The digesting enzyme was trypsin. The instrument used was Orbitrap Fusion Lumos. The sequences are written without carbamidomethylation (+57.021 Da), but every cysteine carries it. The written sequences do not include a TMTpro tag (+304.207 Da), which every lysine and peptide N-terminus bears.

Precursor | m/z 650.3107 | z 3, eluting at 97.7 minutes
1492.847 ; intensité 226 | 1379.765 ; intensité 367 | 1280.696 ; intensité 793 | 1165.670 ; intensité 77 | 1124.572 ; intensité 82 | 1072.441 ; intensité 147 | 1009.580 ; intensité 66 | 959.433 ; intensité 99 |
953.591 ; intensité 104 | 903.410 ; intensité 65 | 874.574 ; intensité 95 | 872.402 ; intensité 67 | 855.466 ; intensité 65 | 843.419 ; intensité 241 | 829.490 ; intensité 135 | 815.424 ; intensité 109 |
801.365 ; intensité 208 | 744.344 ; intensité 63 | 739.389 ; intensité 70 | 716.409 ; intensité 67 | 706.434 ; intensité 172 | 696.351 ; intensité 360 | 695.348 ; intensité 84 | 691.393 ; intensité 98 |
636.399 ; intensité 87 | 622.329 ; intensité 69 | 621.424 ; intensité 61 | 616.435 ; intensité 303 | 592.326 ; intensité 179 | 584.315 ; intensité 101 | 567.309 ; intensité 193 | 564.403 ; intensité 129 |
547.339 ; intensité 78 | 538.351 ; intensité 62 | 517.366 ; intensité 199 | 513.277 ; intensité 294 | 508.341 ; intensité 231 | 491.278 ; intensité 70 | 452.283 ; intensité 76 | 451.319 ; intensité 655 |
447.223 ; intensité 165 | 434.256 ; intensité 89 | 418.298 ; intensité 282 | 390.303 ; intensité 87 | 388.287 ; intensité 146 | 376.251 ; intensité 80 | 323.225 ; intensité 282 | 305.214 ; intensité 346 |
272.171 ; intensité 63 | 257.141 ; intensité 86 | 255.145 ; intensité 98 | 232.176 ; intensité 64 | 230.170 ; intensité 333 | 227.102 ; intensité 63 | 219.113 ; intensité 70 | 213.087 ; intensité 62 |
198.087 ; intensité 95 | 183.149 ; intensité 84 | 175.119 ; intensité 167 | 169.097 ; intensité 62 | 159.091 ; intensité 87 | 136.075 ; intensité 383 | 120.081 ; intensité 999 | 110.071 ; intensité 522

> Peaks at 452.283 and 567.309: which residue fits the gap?
It works out to 115.026, which fits aspartate (D) (residue mass 115.027).

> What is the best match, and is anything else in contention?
{"FDEFFSAGCAPGSPR": "99%"}

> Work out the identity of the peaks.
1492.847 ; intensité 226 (?) | 1379.765 ; intensité 367 (?) | 1280.696 ; intensité 793 (?) | 1165.670 ; intensité 77 (?) | 1124.572 ; intensité 82 (?) | 1072.441 ; intensité 147 (?) | 1009.580 ; intensité 66 (?) | 959.433 ; intensité 99 (y10) |
953.591 ; intensité 104 (?) | 903.410 ; intensité 65 (?) | 874.574 ; intensité 95 (?) | 872.402 ; intensité 67 (y9) | 855.466 ; intensité 65 (?) | 843.419 ; intensité 241 (b4) | 829.490 ; intensité 135 (?) | 815.424 ; intensité 109 (a4) |
801.365 ; intensité 208 (y8) | 744.344 ; intensité 63 (y7) | 739.389 ; intensité 70 (?) | 716.409 ; intensité 67 (?) | 706.434 ; intensité 172 (?) | 696.351 ; intensité 360 (b3) | 695.348 ; intensité 84 (?) | 691.393 ; intensité 98 (?) |
636.399 ; intensité 87 (?) | 622.329 ; intensité 69 (?) | 621.424 ; intensité 61 (?) | 616.435 ; intensité 303 (?) | 592.326 ; intensité 179 (?) | 584.315 ; intensité 101 (y6) | 567.309 ; intensité 193 (b2) | 564.403 ; intensité 129 (?) |
547.339 ; intensité 78 (?) | 538.351 ; intensité 62 (?) | 517.366 ; intensité 199 (?) | 513.277 ; intensité 294 (y5) | 508.341 ; intensité 231 (?) | 491.278 ; intensité 70 (?) | 452.283 ; intensité 76 (b1) | 451.319 ; intensité 655 (?) |
447.223 ; intensité 165 (?) | 434.256 ; intensité 89 (?) | 418.298 ; intensité 282 (?) | 390.303 ; intensité 87 (?) | 388.287 ; intensité 146 (?) | 376.251 ; intensité 80 (?) | 323.225 ; intensité 282 (?) | 305.214 ; intensité 346 (tag ion) |
272.171 ; intensité 63 (y2) | 257.141 ; intensité 86 (y5^2) | 255.145 ; intensité 98 (y2-17) | 232.176 ; intensité 64 (?) | 230.170 ; intensité 333 (?) | 227.102 ; intensité 63 (?) | 219.113 ; intensité 70 (?) | 213.087 ; intensité 62 (?) |
198.087 ; intensité 95 (?) | 183.149 ; intensité 84 (?) | 175.119 ; intensité 167 (y1) | 169.097 ; intensité 62 (?) | 159.091 ; intensité 87 (?) | 136.075 ; intensité 383 (?) | 120.081 ; intensité 999 (imm F) | 110.071 ; intensité 522 (?)

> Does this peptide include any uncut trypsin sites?
It has none.

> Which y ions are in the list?
y1, y2, y5, y6, y7, y8, y9 and y10.